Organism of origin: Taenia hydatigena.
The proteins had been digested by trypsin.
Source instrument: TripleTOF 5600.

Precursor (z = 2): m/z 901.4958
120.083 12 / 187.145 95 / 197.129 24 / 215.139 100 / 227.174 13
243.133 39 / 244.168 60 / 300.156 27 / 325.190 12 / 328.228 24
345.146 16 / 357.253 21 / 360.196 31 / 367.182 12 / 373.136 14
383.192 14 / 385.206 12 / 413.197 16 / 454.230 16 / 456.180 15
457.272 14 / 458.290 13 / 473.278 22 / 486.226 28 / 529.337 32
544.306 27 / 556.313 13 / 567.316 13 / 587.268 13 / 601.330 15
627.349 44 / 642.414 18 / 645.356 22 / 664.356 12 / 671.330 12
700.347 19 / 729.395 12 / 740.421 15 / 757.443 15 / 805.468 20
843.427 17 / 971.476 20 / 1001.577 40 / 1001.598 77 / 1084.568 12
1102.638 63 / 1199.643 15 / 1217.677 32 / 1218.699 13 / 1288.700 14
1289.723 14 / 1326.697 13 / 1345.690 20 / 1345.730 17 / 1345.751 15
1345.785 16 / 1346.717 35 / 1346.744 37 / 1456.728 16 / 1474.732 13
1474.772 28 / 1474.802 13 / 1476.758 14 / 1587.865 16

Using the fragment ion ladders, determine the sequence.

Taking the precursor at m/z 901.4958 with its charge of 2+, we get a neutral mass of 1800.977 Da.

y series, C-terminal end first, starting from the mass of water plus a proton (19.018):
y2 244.168: +225.150 = tentatively K + P, order unknown
y3 357.253: +113.085 = L/I
y4 458.290: +101.037 = T
y5 529.337: +71.047 = A
y6 642.414: +113.077 = L/I
y7 805.468: +163.054 = Y
y9 1001.598: +196.130 = tentatively P + V, order unknown
y10 1102.638: +101.040 = T
y11 1217.677: +115.039 = D
y12 1288.700: +71.023 = A
y13 1345.730: +57.030 = G
y14 1474.772: +129.042 = E
y15 1587.865: +113.093 = L/I
Spacing between the final y ion and MH+: 214.12 = tentatively L/I + T, order unknown

Take a proton (1.007) as the start and read the b series from the N-terminus:
b2 215.139: +214.132 = tentatively L/I + T, order unknown
b3 328.228: +113.089 = L/I
b4 457.272: +129.044 = E
b 700.347: +243.075 = tentatively D + Q, or E + N, order unknown

Result: <214.132>LEGADT<196.130>YLATL<225.150>, incomplete where a mass is shown. Leu and Ile weigh the same, so both are written L.

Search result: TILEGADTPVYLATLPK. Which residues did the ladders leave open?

- TI: calculated 214.132, observed 214.132
- PV: calculated 196.121, observed 196.130
- PK: calculated 225.148, observed 225.150
The whole peptide comes to 1800.987 Da, against 1800.977 measured.

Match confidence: confident, 99%
Interpreted peaks: 187.145 (a2), 197.129 (b2-H2O), 215.139 (b2), 227.174 (int(IL)), 243.133 (int(LE)), 244.168 (y2), 300.156 (int(LEG)), 328.228 (b3), 357.253 (y3), 373.136 (int(EGAD)), 457.272 (b4), 458.290 (y4), 529.337 (y5), 567.316 (b6-H2O), 642.414 (y6), 645.356 (int(PVYLAT)), 664.356 (y13-H2O++), 700.347 (b7), 805.468 (y7), 1001.598 (y9), 1102.638 (y10), 1199.643 (y11-H2O), 1217.677 (y11), 1288.700 (y12), 1326.697 (b13-H2O), 1345.730 (y13), 1474.772 (y14), 1587.865 (y15)